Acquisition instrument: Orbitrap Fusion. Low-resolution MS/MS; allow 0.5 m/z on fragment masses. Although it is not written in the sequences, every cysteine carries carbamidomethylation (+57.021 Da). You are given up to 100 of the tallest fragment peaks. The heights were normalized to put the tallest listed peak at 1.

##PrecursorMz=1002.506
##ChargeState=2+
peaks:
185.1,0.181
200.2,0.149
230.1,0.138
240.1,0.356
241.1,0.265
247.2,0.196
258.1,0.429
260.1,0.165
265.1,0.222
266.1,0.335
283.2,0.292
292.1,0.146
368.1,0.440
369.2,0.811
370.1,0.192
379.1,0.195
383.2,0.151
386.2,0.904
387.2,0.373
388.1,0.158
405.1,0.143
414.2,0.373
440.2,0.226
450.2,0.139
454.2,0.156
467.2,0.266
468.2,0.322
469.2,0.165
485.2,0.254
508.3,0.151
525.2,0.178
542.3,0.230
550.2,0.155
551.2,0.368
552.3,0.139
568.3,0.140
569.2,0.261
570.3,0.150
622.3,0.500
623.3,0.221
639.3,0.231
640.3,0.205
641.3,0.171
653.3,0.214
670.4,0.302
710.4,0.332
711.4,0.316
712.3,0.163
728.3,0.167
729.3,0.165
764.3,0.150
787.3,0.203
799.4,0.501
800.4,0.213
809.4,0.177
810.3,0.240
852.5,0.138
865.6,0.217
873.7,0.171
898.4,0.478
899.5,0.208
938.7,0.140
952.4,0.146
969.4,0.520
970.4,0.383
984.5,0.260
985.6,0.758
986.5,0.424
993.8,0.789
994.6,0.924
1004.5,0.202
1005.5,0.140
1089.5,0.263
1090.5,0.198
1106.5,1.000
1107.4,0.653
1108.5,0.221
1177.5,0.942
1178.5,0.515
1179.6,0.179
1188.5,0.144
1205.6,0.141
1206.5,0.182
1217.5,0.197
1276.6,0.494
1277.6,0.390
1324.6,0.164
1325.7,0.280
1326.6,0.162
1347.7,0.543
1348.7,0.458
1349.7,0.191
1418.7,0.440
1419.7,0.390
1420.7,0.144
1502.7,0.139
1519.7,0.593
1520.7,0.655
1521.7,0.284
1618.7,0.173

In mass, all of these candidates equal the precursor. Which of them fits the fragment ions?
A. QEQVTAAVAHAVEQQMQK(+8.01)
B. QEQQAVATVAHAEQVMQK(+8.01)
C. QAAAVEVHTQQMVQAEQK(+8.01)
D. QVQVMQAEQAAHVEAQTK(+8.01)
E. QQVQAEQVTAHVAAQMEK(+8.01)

A, peptide QEQVTAAVAHAVEQQMQK(+8.01). Matched b and y ions: 23 for A, 12 for B, 8 for C, 5 for D and 2 for E.

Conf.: 0.99
Peak identities: 283.2 y2 | 414.2 y3 | 542.3 y4 | 670.4 y5 | 799.4 y6 | 969.4 y8 | 1106.5 y9 | 1177.5 y10 | 1276.6 y11 | 1347.7 y12 | 1418.7 y13 | 1519.7 y14 | 1618.7 y15 | 938.7 y17++ | 258.1 b2 | 386.2 b3 | 485.2 b4 | 728.3 b7 | 1205.6 b12 | 265.1 y2-H2O | 266.1 y2-NH3 | 525.2 y4-NH3 | 653.3 y5-NH3 | 952.4 y8-NH3 | 1502.7 y14-NH3 | 240.1 b2-H2O | 368.1 b3-H2O | 369.2 b3-NH3 | 467.2 b4-H2O | 468.2 b4-NH3 | 568.3 b5-H2O | 569.2 b5-NH3 | 639.3 b6-H2O | 809.4 b8-H2O | 810.3 b8-NH3 | 1188.5 b12-NH3 | 230.1 a2 | 898.4 y7 or b9 | 1089.5 b11-NH3 or y9-NH3 | 993.8 precursor-H2O++ | 370.1 b3-NH3 13C | 800.4 y6 13C | 970.4 y8 13C | 1107.4 y9 13C | 1178.5 y10 13C | 1277.6 y11 13C | 1348.7 y12 13C | 1419.7 y13 13C | 1520.7 y14 13C